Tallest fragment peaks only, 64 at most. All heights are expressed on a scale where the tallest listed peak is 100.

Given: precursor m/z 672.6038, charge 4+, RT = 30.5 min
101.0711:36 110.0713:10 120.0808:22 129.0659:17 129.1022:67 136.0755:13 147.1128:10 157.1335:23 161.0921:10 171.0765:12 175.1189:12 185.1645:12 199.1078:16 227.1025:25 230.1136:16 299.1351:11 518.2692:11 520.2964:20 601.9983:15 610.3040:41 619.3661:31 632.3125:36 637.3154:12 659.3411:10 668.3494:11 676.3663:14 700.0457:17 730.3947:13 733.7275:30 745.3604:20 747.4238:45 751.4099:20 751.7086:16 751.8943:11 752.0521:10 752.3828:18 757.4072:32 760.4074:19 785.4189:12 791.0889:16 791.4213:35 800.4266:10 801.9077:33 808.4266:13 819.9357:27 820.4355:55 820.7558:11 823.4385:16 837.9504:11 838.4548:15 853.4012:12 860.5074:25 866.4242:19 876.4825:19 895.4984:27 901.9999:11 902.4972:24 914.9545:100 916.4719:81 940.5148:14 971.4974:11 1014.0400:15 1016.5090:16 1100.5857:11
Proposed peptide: GATSTATAFQLHNILNSSLKNGSAQR (99%)
Modified residues: none; Molecular formula: C113H187N37O39; Calculated mass: 2686.3787 Da; Error: +2.8 ppm; Organism: Akkermansia muciniphila; Observed mass: 2686.386 Da; Order not fixed by the main ion series: G1-A2, N13-L19, G22-Q25
Identified fragments:
101.0711  a(2)
632.3125  y(6)
791.4213  y(22)^3 M+1
757.4072  y(21)^3
733.7275  y(20)^3
819.9357  y(15)^2
120.0808  immonium F
751.4099  y(14)^2
876.4825  y(16)^2
760.4074  y(7)
700.0457  y(19)^3
129.0659  b(2)
791.0889  y(22)^3
230.1136  b(3)
1014.0400  y(18)^2
676.3663  y(18)^3
940.5148  y(17)^2
175.1189  y(1)
518.2692  y(5)
299.1351  b(4)-18
668.3494  parent-17^4
110.0713  immonium H

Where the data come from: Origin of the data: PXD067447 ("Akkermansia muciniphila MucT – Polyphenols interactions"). This sample is of Akkermansia muciniphila ATCC BAA-835 origin. Experimental condition: strain: MucT (ATCC BAA-835); material: cells; medium: basal medium; treatment: vehicle control; time: 12 h. Proteins were cut into peptides with trypsin. Spectra were acquired by HCD fragmentation; the instrument was Orbitrap Exploris 480.